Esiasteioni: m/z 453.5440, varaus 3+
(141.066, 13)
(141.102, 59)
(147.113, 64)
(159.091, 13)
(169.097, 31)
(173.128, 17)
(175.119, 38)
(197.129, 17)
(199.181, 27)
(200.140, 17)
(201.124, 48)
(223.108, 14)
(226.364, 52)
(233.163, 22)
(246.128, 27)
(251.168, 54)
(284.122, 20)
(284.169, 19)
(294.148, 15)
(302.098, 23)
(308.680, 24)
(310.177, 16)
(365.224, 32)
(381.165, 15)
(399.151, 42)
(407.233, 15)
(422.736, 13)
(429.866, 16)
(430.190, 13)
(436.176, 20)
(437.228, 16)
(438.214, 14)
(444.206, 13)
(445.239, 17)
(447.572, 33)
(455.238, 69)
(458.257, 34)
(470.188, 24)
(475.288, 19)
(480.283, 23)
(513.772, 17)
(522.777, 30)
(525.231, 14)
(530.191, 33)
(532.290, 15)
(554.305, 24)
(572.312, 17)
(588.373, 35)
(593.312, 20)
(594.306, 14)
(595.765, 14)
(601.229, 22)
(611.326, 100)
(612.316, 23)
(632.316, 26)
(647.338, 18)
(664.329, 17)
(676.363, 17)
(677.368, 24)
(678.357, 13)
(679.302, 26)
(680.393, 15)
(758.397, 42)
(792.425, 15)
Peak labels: 141.102: a2, 147.113: y1, 169.097: b2, 284.122: int PAD, 284.169: y2, 302.098: int ADD, 399.151: int PADD, 429.866: y12+++, 437.228: y4-H2O, 438.214: y4-NH3, 455.238: y4, 470.188: b5, 530.191: int PADDM, 554.305: y5, 594.306: y6-NH3, 595.765: y11++, 601.229: b6, 611.326: y6, 758.397: y7
Best match: APADDMFGVGNHK [99%]
Molecular formula: C58H87N17O19S | Mass error: +1.2 ppm | Explained intensity: 39% | Cleavages seen: 9 of 12 | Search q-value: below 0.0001 | Protein match: Rho GTPase-activating protein 21 (ARHGAP21, Q5T5U3) | Protein's organism: Homo sapiens | Order not shown by the fragments: A3-D5, G10-N11

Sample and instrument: Sample from Homo sapiens. Sample details: strain: MCF7; material: cells; extract: pan-14-3-3 immunoprecipitation. The sample was digested using trypsin. Measured on Orbitrap Exploris 480 (HCD).